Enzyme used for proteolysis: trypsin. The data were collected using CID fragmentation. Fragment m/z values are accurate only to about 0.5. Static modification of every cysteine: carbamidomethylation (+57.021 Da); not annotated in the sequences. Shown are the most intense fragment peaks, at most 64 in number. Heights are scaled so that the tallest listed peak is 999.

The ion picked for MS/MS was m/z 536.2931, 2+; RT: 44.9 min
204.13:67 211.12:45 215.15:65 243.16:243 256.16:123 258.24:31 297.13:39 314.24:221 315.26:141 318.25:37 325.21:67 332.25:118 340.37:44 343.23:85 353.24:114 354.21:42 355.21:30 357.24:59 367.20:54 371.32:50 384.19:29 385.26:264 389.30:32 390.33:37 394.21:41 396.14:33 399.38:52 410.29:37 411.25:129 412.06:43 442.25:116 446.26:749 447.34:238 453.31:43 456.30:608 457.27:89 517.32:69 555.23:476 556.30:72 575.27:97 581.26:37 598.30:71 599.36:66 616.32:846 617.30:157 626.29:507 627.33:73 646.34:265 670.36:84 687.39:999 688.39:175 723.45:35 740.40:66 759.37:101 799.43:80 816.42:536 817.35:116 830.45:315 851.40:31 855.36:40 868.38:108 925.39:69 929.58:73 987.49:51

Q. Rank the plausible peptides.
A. AAIEAVANQGK (confident, 99%)

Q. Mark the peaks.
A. 204.13 (y2), 256.16 (b3), 314.24 (y3-H2O), 332.25 (y3), 357.24 (a4), 367.20 (b4-H2O), 385.26 (b4), 446.26 (y4), 447.34 (y4 isotope), 456.30 (b5), 457.27 (b5 isotope), 517.32 (y5), 555.23 (b6), 556.30 (b6 isotope), 616.32 (y6), 617.30 (y6 isotope), 626.29 (b7), 627.33 (b7 isotope), 670.36 (y7-NH3), 687.39 (y7), 688.39 (y7 isotope), 723.45 (b8-NH3), 740.40 (b8), 799.43 (y8-NH3), 816.42 (y8), 817.35 (y8 isotope), 851.40 (b9-NH3), 868.38 (b9), 925.39 (b10), 929.58 (y9)

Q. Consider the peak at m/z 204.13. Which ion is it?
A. The ion y2 accounts for m/z 204.13: the last 2 residues (GK), charge 1+.

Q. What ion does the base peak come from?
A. m/z 687.39 = y7; the last 7 residues (AVANQGK), charge 1+.

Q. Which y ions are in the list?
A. y2, y3, y4, y5, y6, y7, y8 and y9.

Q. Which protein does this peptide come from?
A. 2,3-bisphosphoglycerate-dependent phosphoglycerate mutase (gpmA, Q6MJP3, Bdellovibrio bacteriovorus), residues 236 to 246.